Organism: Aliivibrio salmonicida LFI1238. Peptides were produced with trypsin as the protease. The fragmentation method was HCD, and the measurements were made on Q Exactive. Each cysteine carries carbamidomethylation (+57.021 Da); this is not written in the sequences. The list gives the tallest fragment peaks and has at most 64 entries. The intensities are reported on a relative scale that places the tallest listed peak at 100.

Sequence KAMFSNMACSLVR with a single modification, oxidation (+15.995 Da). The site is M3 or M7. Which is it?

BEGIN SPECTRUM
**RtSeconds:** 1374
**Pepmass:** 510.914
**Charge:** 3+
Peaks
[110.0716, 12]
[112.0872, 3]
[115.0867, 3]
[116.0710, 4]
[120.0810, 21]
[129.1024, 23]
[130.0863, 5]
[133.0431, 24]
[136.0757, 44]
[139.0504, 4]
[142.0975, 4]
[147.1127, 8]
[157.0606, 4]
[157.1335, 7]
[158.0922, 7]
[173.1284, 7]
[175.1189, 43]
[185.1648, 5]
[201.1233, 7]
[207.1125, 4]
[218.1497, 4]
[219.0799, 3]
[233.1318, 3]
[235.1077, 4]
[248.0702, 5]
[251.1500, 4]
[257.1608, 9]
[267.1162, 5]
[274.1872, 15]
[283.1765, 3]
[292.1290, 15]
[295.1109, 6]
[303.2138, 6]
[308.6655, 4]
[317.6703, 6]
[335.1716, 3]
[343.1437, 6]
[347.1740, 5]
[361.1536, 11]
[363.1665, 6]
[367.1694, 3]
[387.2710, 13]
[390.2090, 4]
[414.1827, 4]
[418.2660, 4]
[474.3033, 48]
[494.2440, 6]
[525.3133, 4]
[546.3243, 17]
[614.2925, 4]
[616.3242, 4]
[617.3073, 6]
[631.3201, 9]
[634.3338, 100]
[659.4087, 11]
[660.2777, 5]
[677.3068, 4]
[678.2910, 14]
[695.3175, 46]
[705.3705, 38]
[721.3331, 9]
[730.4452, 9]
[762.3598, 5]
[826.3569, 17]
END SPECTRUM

Take b3 at 347.1740, b4 at 494.2440 and b6 at 695.3175: this evidence fits M3 and not M7. The modified residue is M3: KAM[Oxidation]FSNMACSLVR.

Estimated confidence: confident, 99%
Matched peaks: 175.1189 y1, 274.1872 y2, 387.2710 y3, 474.3033 y4, 634.3338 y5, 317.6703 y5^2+, 705.3705 y6, 347.1740 b3, 494.2440 b4, 695.3175 b6, 826.3569 b7, 158.0922 y1-17, 257.1608 y2-17, 616.3242 y5-18, 617.3073 y5-17, 308.6655 y5-18^2+, 283.1765 b3-64, 631.3201 b6-64, 677.3068 b6-18, 678.2910 b6-17, 762.3598 b7-64, 173.1284 SL-28 internal, 201.1233 SL internal, 207.1125 FS-28 internal, 219.0799 AM[Oxidation] internal, 235.1077 FS internal, 248.0702 CS internal, 267.1162 M[Oxidation]F-28 internal, 295.1109 M[Oxidation]F internal, 343.1437 CSL-18 internal, 361.1536 CSL internal, 112.0872 Imm-R-17, 120.0810 Imm-F, 133.0431 Imm-C(cam)
Likely interfering peptide: AGYAIGASLAK (2+), giving 147.1127 y1, 218.1497 y2, 292.1290 b3, 363.1665 b4, 418.2660 y4, 546.3243 y6, 659.4087 y7, 730.4452 y8